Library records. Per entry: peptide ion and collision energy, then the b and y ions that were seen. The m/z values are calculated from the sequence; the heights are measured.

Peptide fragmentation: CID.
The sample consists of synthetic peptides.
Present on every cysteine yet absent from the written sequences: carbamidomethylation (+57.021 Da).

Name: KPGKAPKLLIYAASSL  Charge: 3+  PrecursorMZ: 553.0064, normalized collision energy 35
219.1339 10 y2
306.1660 5 y3
354.2318 1 b7(2+)
377.2031 1 y4
448.2402 1 y5
467.3158 4 b9(2+)
482.3085 1 b5
523.8578 12 b10(2+)
539.8290 1 y10(2+)
605.3895 9 b11(2+)
611.3035 3 y6
640.9081 17 b12(2+)
676.4266 31 b13(2+)
719.9427 41 b14(2+)
724.3876 2 y7
763.4587 100 b15(2+)
764.9585 29 y15(2+)

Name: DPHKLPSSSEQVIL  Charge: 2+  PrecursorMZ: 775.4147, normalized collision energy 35
591.3250 5 b5
603.7911 12 b11(2+)
653.3253 21 b12(2+)
669.3748 55 y12(2+)
709.8674 36 b13(2+)
717.9012 100 y13(2+)
959.5044 8 y9
1072.5885 3 y10
1200.6835 2 y11

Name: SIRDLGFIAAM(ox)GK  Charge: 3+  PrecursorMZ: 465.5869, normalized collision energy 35
201.1234 2 b2
247.1256 7 y5(2+)
303.6676 29 y6(2+)
351.1697 4 y3
377.2018 11 y7(2+)
395.2163 24 b7(2+)
405.7126 2 y8(2+)
422.2068 41 y4
451.7584 96 b8(2+)
487.2769 31 b9(2+)
493.2439 100 y5
522.7955 3 b10(2+)
585.3355 3 b5
596.3132 2 b11(2+)
597.8186 8 y11(2+)
606.3279 22 y6
624.8239 1 b12(2+)
642.3569 8 b6
789.4254 43 b7
902.5094 4 b8

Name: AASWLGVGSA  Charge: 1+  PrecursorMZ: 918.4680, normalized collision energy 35
390.1983 6 y5
416.1928 2 b4
503.2824 18 y6
529.2769 24 b5
586.2984 19 b6
685.3668 100 b7
689.3617 17 y7
742.3882 26 b8
776.3937 17 y8
829.4203 86 b9
847.4308 4 y9

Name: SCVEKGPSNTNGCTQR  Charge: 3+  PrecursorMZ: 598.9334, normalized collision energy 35
248.0699 15 b2
303.1775 3 y2
347.1384 6 b3
368.1638 1 y6(2+)
404.2252 3 y3
418.6876 2 y7(2+)
423.1947 2 b8(2+)
476.1810 6 b4
480.2162 3 b9(2+)
519.2251 1 y9(2+)
530.7401 6 b10(2+)
564.2559 5 y4
567.7515 7 y10(2+)
587.7615 70 b11(2+)
616.2722 1 b12(2+)
621.2773 14 y5
660.3097 7 y12(2+)
661.2974 2 b6
696.2875 2 b13(2+)
724.8310 28 y13(2+)
735.3203 12 y6
746.8114 2 b14(2+)
758.3502 2 b7
774.3652 100 y14(2+)
810.8407 1 b15(2+)
836.3679 5 y7
845.3822 2 b8
854.3805 1 y15(2+)
950.4108 1 y8
959.4251 4 b9

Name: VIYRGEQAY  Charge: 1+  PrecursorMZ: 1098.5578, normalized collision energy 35
376.2231 1 b3
381.1768 1 y3
532.3242 34 b4
567.2409 1 y5
589.3456 8 b5
718.3882 100 b6
723.3420 8 y6
846.4468 27 b7
886.4053 13 y7
917.4839 44 b8
999.4894 2 y8

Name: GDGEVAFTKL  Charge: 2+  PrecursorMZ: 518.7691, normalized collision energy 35
173.0557 19 b2
230.0771 10 b3
260.1969 13 y2
339.7129 2 y6(2+)
359.1198 15 b4
361.2445 16 y3
404.2342 9 y7(2+)
432.7449 7 y8(2+)
453.2218 100 b9(2+)
458.1881 33 b5
490.2584 12 y9(2+)
508.3130 34 y4
529.2253 27 b6
579.3501 34 y5
676.2937 24 b7
678.4185 44 y6
777.3414 21 b8
807.4611 4 y7
864.4825 9 y8
905.4363 51 b9

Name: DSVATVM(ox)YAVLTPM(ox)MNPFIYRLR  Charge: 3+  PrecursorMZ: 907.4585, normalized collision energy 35
288.2030 2 y2
302.1347 2 b3
304.1874 2 y4(2+)
373.1718 4 b4
434.2636 2 y6(2+)
444.3041 3 y3
474.2195 4 b5
482.7900 4 y7(2+)
539.8115 5 y8(2+)
573.2878 6 b6
605.3317 4 y9(2+)
607.3674 3 y4
678.8494 7 y10(2+)
720.4515 7 y5
727.3758 53 y11(2+)
777.8996 89 y12(2+)
834.4417 57 y13(2+)
867.5200 15 y6
883.3866 30 b8
919.4944 23 y15(2+)
954.4237 7 b9
964.5727 6 y7
1001.0261 36 y16(2+)
1053.4921 10 b10
1074.5438 85 y17(2+)
1078.6156 4 y8
1124.0780 66 y18(2+)
1166.5762 17 b11
1174.6018 100 y19(2+)
1210.1204 90 y20(2+)
1217.0862 8 b21(2+)
1259.6545 7 y21(2+)
1267.6239 9 b12
1273.6282 8 b22(2+)
1303.1707 3 y22(2+)
1356.6915 2 y10
1364.6766 2 b13
1453.7443 1 y11
1554.7920 1 y12
1667.8760 5 y13